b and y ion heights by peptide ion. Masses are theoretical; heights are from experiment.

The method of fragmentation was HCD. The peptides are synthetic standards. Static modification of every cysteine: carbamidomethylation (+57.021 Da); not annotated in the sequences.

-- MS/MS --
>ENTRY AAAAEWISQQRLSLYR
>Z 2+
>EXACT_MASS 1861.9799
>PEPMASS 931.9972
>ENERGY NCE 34
peak_mz | Intensity | label
143.081 | 34 | b2
175.119 | 100 | y1
214.119 | 62 | b3
285.156 | 22 | b4
338.182 | 13 | y2
414.198 | 27 | b5
451.266 | 15 | y3
538.298 | 10 | y4
600.278 | 25 | b6
651.382 | 19 | y5
713.362 | 12 | b7
725.402 | 50 | y11^2+
1688.875 | 18 | b15

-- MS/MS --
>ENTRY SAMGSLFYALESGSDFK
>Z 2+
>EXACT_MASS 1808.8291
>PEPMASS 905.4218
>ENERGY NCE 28
peak_mz | Intensity | label
147.113 | 5 | y1
159.076 | 9 | b2
290.117 | 6 | b3
294.181 | 15 | y2
347.138 | 11 | b4
409.208 | 6 | y3
434.170 | 11 | b5
496.240 | 7 | y4
547.254 | 13 | b6
553.262 | 18 | y5
632.298 | 2 | y11^2+
640.294 | 46 | y6
694.323 | 11 | b7
769.336 | 44 | y7
826.387 | 7 | y15^2+
857.386 | 5 | b8
882.420 | 53 | y8
928.423 | 5 | b9
953.457 | 80 | y9
1041.507 | 2 | b10
1116.521 | 100 | y10
1170.550 | 2 | b11
1263.589 | 92 | y11
1376.673 | 24 | y12
1463.705 | 10 | y13
1520.727 | 16 | y14
1651.767 | 2 | y15

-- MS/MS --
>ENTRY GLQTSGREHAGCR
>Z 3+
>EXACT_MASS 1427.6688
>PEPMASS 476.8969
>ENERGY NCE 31
peak_mz | Intensity | label
171.113 | 13 | b2
175.119 | 4 | y1
299.171 | 3 | b3
300.637 | 2 | y5^2+
392.171 | 5 | y3
463.208 | 9 | y4
471.720 | 8 | y8^2+
483.741 | 2 | b9^2+
515.236 | 35 | y9^2+
519.260 | 2 | b10^2+
565.760 | 100 | y10^2+
600.267 | 4 | y5
629.789 | 81 | y11^2+

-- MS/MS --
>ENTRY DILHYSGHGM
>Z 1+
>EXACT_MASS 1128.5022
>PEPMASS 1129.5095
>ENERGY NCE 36
peak_mz | Intensity | label
229.118 | 12 | b2
342.202 | 6 | b3
344.139 | 26 | y3
401.160 | 10 | y4
479.261 | 100 | b4
488.192 | 39 | y5
642.325 | 46 | b5
651.255 | 49 | y6
729.357 | 25 | b6
786.378 | 19 | b7
788.314 | 47 | y7
901.398 | 15 | y8
923.437 | 16 | b8
980.458 | 13 | b9
1014.483 | 6 | y9

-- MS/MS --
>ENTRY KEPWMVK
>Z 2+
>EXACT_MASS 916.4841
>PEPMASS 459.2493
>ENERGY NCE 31
peak_mz | Intensity | label
147.113 | 28 | y1
246.181 | 14 | y2
258.145 | 11 | b2
330.681 | 13 | y5^2+
355.198 | 1 | b3
377.222 | 22 | y3
541.277 | 3 | b4
563.301 | 11 | y4
660.354 | 100 | y5
672.317 | 8 | b5
771.386 | 17 | b6
789.396 | 15 | y6

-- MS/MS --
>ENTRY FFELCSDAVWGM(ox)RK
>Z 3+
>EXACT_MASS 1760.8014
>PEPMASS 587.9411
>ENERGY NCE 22
peak_mz | Intensity | label
295.144 | 23 | b2
303.214 | 1 | y2
347.179 | 1 | y5^2+
396.713 | 1 | y6^2+
424.187 | 8 | b3
432.231 | 1 | y7^2+
450.249 | 1 | y3
489.745 | 1 | y8^2+
507.271 | 1 | y4
533.261 | 5 | y9^2+
537.271 | 2 | b4
613.276 | 21 | y10^2+
669.818 | 32 | y11^2+
693.350 | 2 | y5
697.301 | 1 | b5
734.340 | 100 | y12^2+
792.419 | 1 | y6
807.874 | 17 | y13^2+
863.456 | 1 | y7
899.360 | 1 | b7
978.483 | 1 | y8
1065.515 | 1 | y9
1069.466 | 1 | b9

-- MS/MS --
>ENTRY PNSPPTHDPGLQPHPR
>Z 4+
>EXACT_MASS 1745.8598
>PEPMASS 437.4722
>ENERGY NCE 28
peak_mz | Intensity | label
212.103 | 24 | b2
253.645 | 15 | y4^2+
272.172 | 27 | y2
299.135 | 12 | b3
366.177 | 13 | b7^2+
385.200 | 11 | y10^3+
409.231 | 14 | y3
423.691 | 33 | b8^2+
451.254 | 71 | y8^2+
483.585 | 38 | y13^3+
500.728 | 16 | b10^2+
506.283 | 100 | y4
508.767 | 10 | y9^2+
512.595 | 14 | y14^3+
557.270 | 14 | b11^2+
634.342 | 22 | y5
676.347 | 24 | y12^2+
724.873 | 25 | y13^2+
804.448 | 7 | y7
901.500 | 12 | y8

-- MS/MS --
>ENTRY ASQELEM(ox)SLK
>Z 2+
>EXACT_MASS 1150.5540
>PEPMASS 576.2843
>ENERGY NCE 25
peak_mz | Intensity | label
147.113 | 28 | y1
159.076 | 20 | b2
260.197 | 7 | y2
287.135 | 11 | b3
347.229 | 19 | y3
368.699 | 5 | y6^2+
416.178 | 28 | b4
494.264 | 25 | y4
497.250 | 70 | y8^2+
529.262 | 11 | b5
540.766 | 39 | y9^2+
623.307 | 71 | y5
658.304 | 4 | b6
736.391 | 84 | y6
805.340 | 4 | b7
865.434 | 100 | y7
892.372 | 2 | b8
993.492 | 24 | y8
1080.524 | 4 | y9

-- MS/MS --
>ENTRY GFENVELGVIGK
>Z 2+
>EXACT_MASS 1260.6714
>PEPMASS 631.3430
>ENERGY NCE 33
peak_mz | Intensity | label
147.113 | 16 | y1
204.134 | 100 | y2
205.097 | 86 | b2
317.218 | 92 | y3
334.140 | 16 | b3
407.755 | 2 | y8^2+
416.287 | 14 | y4
448.183 | 12 | b4
473.308 | 68 | y5
547.251 | 16 | b5
586.392 | 56 | y6
676.294 | 2 | b6
715.435 | 98 | y7
789.378 | 1 | b7
814.503 | 35 | y8
846.399 | 2 | b8
928.546 | 42 | y9
945.468 | 2 | b9
1057.589 | 23 | y10

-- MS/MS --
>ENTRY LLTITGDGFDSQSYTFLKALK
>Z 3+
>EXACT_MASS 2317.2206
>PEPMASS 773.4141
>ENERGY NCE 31
peak_mz | Intensity | label
147.113 | 35 | y1
227.175 | 100 | b2
260.197 | 16 | y2
328.223 | 59 | b3
331.234 | 36 | y3
459.329 | 21 | y4
572.413 | 16 | y5
643.361 | 6 | y11^2+
700.875 | 9 | y12^2+
714.403 | 6 | b7
719.481 | 14 | y6
802.920 | 14 | y14^2+
820.529 | 20 | y7
860.433 | 10 | y15^2+
888.944 | 29 | y16^2+
939.468 | 54 | y17^2+
983.592 | 15 | y8
996.010 | 9 | y18^2+
1046.533 | 15 | y19^2+
1070.625 | 31 | y9
1198.683 | 8 | y10
1285.715 | 16 | y11
1400.742 | 12 | y12

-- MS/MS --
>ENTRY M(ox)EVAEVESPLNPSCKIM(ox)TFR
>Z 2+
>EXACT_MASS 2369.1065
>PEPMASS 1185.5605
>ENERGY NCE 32
peak_mz | Intensity | label
277.085 | 48 | b2
376.154 | 100 | b3
423.235 | 7 | y3
447.191 | 28 | b4
570.270 | 9 | y4
576.233 | 45 | b5
675.302 | 21 | b6
783.892 | 12 | y13^2+
891.376 | 12 | b8
1155.565 | 63 | y9
1269.608 | 9 | y10
1479.745 | 54 | y12
1566.777 | 34 | y13
1695.819 | 33 | y14

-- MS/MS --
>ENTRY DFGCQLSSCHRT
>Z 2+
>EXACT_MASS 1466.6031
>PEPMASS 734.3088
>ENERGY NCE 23
peak_mz | Intensity | label
263.103 | 10 | b2
276.167 | 22 | y2
320.124 | 7 | b3
413.226 | 21 | y3
480.155 | 13 | b4
494.735 | 5 | y8^2+
573.256 | 17 | y4
574.750 | 28 | y9^2+
603.261 | 100 | y10^2+
608.213 | 16 | b5
660.288 | 33 | y5
674.780 | 61 | b11^2+
676.795 | 100 | y11^2+
721.297 | 29 | b6
747.320 | 90 | y6
808.329 | 9 | b7
860.404 | 40 | y7
988.463 | 23 | y8
1148.494 | 3 | y9
1192.451 | 5 | b10
1205.515 | 6 | y10

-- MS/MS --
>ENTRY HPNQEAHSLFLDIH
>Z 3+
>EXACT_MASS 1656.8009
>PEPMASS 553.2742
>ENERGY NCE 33
peak_mz | Intensity | label
156.077 | 100 | y1
235.119 | 24 | b2
239.114 | 1 | b4^2+
269.161 | 48 | y2
303.635 | 1 | b5^2+
322.674 | 1 | y5^2+
339.154 | 2 | b6^2+
349.162 | 1 | b3
384.188 | 7 | y3
407.683 | 17 | b7^2+
451.199 | 21 | b8^2+
477.220 | 2 | b4
491.261 | 4 | y8^2+
497.272 | 6 | y4
507.741 | 9 | b9^2+
526.780 | 2 | y9^2+
581.275 | 8 | b10^2+
606.263 | 4 | b5
637.817 | 2 | b11^2+
644.340 | 10 | y5
655.330 | 1 | y11^2+
677.300 | 21 | b6
695.331 | 18 | b12^2+
712.352 | 3 | y12^2+
751.873 | 3 | b13^2+
757.424 | 5 | y6
760.878 | 10 | y13^2+
814.359 | 2 | b7
844.456 | 9 | y7
901.391 | 1 | b8
981.515 | 2 | y8
1014.475 | 1 | b9
1052.552 | 1 | y9
1181.595 | 1 | y10